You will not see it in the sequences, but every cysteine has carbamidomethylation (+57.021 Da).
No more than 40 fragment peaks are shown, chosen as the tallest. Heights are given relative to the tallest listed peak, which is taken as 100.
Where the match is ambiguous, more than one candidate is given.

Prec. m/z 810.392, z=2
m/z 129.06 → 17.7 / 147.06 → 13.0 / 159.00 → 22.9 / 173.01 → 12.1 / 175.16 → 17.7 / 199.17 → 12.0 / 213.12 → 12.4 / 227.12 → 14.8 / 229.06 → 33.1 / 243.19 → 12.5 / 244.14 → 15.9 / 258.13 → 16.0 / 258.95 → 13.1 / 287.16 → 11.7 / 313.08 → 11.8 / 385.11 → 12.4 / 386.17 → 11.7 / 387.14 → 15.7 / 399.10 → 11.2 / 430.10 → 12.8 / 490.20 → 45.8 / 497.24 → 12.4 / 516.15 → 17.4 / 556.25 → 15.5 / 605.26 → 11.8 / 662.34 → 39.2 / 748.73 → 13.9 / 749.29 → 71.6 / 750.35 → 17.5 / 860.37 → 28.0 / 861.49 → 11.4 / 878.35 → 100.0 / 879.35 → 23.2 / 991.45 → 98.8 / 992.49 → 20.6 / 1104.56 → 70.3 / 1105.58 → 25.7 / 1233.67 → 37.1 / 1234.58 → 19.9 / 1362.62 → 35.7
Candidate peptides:
  SAVEELLESGDSVER, secure
Modified residues: none | Share of listed intensity explained: 76% | Bonds covered: 11 of 14 | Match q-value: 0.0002 | Order not shown by the fragments: S1-A2, S12-E14
Peak annotations:
159.00: b2
175.16: y1
258.13: b3
287.16: y2-17
385.11: y3-18
387.14: b4
490.20: y4
516.15: b5
605.26: y5
662.34: y6
749.29: y7
750.35: y7 M+1
860.37: y8-18
861.49: y8-18 M+1
878.35: y8
879.35: y8 M+1
991.45: y9
992.49: y9 M+1
1104.56: y10
1105.58: y10 M+1
1233.67: y11
1234.58: y11 M+1
1362.62: y12

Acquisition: Protease used: trypsin. MS2 fragmentation method: HCD. Low-resolution MS/MS; allow 0.5 m/z on fragment masses.